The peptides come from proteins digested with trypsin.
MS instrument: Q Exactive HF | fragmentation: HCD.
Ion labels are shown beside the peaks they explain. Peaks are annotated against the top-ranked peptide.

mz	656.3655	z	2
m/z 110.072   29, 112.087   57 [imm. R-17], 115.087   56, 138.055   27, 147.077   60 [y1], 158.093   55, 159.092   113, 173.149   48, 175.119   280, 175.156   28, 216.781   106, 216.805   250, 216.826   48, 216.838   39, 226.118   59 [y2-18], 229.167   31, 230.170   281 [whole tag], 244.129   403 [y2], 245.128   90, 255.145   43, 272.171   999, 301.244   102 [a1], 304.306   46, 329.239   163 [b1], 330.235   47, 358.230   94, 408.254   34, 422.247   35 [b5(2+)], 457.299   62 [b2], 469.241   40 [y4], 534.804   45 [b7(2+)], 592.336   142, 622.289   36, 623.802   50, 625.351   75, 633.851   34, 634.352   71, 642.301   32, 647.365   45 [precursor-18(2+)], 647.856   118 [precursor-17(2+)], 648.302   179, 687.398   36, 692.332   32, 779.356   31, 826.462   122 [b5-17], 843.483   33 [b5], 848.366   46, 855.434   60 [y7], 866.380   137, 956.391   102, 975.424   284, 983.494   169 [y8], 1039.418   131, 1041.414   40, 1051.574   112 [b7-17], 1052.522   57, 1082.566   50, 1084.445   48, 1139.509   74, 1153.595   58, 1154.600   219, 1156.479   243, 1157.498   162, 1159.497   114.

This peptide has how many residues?
Residues: 9.

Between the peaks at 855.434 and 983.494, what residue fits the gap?
Gap of 128.060 observed, consistent with residue mass 128.059 for glutamine (Q).

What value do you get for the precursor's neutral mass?
(m/z − 1.00728) × 2 = 1310.716 Da.

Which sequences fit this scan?
[TMT6plex]-VQTERPQPQ
Posterior probability: 99%

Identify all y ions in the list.
y1, y2, y4, y7 and y8.